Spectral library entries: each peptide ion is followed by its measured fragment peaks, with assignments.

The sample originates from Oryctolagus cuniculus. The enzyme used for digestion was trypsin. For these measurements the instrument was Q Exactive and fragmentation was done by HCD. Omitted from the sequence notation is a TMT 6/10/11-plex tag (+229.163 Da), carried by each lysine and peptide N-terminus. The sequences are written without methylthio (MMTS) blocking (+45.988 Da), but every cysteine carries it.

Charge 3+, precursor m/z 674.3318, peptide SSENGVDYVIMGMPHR
102.044 13
102.048 32
104.053 60 Imm-M
110.071 62 Imm-H
112.087 16 Imm-R-NH3
113.071 11
116.071 17
119.049 47
136.076 999 Imm-Y
155.092 21
156.077 11
157.097 35 GV internal
158.092 44 y(1)-NH3
161.074 13 MG-CO internal
166.061 54
169.133 41
172.071 13 NG internal
175.119 274 y(1)
185.165 33 VI-CO internal
189.069 36 MG internal
207.124 51 PH-CO internal
213.160 10 VI internal
215.103 24 VD internal
217.137 43 IM-CO internal
226.119 31
230.170 49 cleaved tag
235.119 156 PH internal
235.144 40 YV-CO internal
245.132 21 IM internal
251.102 117 DY-CO internal
252.133 13
252.145 79
253.129 21
255.145 12
262.129 16
263.139 28 YV internal
267.141 13
272.124 28 GVD internal
277.140 12
279.097 53 DY internal
289.207 15 a(1)
295.151 94 y(2)-NH3
302.152 44 IMG internal
312.177 23 y(2)
317.202 38 b(1)
320.109 14 MGM internal
324.163 26
349.198 54
352.674 73
370.691 53
374.193 18
376.239 16 a(2)
378.165 14 VDY internal
379.206 15
379.697 134
386.223 13 b(2)-H2O
392.204 225 y(3)-NH3
393.694 16
402.208 12
404.234 55 b(2)
409.230 164 y(3)
423.180 13 GMPH internal
450.716 48
505.283 34 a(3)
532.275 10
533.276 153 b(3)
540.271 46 y(4)
550.303 15
554.221 12
580.266 25 y(5)-NH3
597.292 288 y(5)
619.327 11 a(4)
647.319 129 b(4)
668.301 14
676.345 35 a(5)
686.330 30 b(5)-H2O
703.339 15
704.340 328 b(5)
711.307 26 y(6)-NH3
728.332 286 y(6)
775.412 67 a(6)
786.382 16 b(6)-NH3
803.409 74 b(6)
824.391 20 y(7)-NH3
841.416 293 y(7)
841.497 12
846.452 12
900.424 23 b(7)-H2O
901.409 27 b(7)-NH3
917.436 26
918.341 11
918.436 626 b(7)
940.484 81 y(8)
1053.501 30 a(8)
1081.500 130 b(8)
1103.543 25 y(9)
1152.577 12 a(9)
1180.574 33 b(9)
1218.573 35 y(10)
Confidence: 99%